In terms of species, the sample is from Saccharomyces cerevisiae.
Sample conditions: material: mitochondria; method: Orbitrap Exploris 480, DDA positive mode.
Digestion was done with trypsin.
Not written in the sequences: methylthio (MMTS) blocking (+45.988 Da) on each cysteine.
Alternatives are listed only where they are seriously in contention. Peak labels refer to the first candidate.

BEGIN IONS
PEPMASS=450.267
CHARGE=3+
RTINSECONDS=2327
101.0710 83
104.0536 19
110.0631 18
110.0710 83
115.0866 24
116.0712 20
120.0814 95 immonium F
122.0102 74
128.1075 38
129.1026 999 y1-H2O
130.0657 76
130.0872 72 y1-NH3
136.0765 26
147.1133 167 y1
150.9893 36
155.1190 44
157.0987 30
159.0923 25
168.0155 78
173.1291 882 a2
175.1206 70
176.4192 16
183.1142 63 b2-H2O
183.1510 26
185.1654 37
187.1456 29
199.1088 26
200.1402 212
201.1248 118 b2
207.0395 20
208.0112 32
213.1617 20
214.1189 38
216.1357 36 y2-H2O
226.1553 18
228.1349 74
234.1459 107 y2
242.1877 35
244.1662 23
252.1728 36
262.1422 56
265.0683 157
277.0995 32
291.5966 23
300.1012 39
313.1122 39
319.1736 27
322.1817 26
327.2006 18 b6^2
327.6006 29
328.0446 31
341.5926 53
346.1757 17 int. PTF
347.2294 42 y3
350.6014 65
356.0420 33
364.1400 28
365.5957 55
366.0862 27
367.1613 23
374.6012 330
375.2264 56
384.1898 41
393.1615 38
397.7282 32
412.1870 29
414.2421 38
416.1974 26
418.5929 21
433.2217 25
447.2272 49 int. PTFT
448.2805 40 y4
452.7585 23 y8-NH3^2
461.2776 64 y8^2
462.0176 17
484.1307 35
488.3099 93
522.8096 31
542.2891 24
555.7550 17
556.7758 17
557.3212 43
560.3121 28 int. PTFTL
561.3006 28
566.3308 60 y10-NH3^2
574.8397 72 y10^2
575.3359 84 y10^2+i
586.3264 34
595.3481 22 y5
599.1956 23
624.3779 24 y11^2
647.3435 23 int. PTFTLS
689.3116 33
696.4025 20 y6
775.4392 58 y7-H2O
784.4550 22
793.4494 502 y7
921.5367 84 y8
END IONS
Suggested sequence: TVNLKPTFTLSK
Confidence in the match: firm, 99%
Other possibilities: none
Modified residues: none; Monoisotopic mass: 1347.7762 Da; Intensity explained: 54%; Organism: Saccharomyces cerevisiae; Measured neutral mass: 1347.779 Da; Residues the ladder does not order: N3-L4